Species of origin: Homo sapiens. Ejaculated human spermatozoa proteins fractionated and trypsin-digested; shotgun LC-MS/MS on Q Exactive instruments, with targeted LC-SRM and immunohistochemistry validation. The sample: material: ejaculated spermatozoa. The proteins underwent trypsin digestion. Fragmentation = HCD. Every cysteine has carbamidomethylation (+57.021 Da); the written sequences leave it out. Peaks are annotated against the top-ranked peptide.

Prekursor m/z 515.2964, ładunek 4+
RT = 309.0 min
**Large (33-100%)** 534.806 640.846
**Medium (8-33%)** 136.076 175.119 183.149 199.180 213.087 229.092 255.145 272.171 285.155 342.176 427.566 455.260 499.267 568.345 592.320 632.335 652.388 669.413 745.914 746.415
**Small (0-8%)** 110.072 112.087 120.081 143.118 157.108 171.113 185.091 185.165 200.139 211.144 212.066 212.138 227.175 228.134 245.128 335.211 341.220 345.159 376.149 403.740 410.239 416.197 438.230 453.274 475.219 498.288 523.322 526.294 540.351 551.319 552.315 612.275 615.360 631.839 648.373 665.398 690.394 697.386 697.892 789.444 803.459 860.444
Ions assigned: 175.119 y1 +R | 669.413 y5 | 335.211 y5 2+ | 403.740 y6 2+ +H | 453.274 y7 2+ +V | 534.806 y8 2+ +Y | 592.320 y9 2+ +D | 640.846 y10 2+ +P | 427.566 y10 3+ | 697.386 y11 2+ +L | 745.914 y12 2+ +P | 227.175 b2 +LL | 341.220 b3 +N | 455.260 b4 +N | 568.345 b5 +L | 665.398 b6 +P | 157.108 y1-H2O | 652.388 y5-NH3 | 789.444 y6-NH3 | 526.294 y8-NH3 2+ | 631.839 y10-H2O 2+ | 632.335 y10-NH3 2+ | 438.230 b4-NH3 | 551.319 b5-NH3 | 648.373 b6-NH3 | 199.180 a2 | 540.351 a5 | 183.149 int(LP-CO) | 185.091 int(PD-CO) | 200.139 int(LN-CO) | 211.144 int(LP) | 213.087 int(PD) | 228.134 int(LN) | 229.092 int(NN) | 342.176 int(LNN) | 376.149 int(PDY) | 475.219 int(PDYV) | 612.275 int(PDYVH) | 110.072 H immonium | 112.087 R-NH3 immonium | 136.076 Y immonium | 697.892 y11 2+ M+1 | 746.415 y12 2+ M+1
Sequences that fit:
* LLNNLPLPDYVHPQLRR [99%]
Chemical formula: C94H152N28O24 | Precursor mass error: +1.5 ppm | Matched intensity: 78% | Bonds covered: 12 of 16 | Source protein: Armadillo repeat-containing protein 12 (ARMC12, Q5T9G4) | Position in protein: 173-189 | Protein's organism: Homo sapiens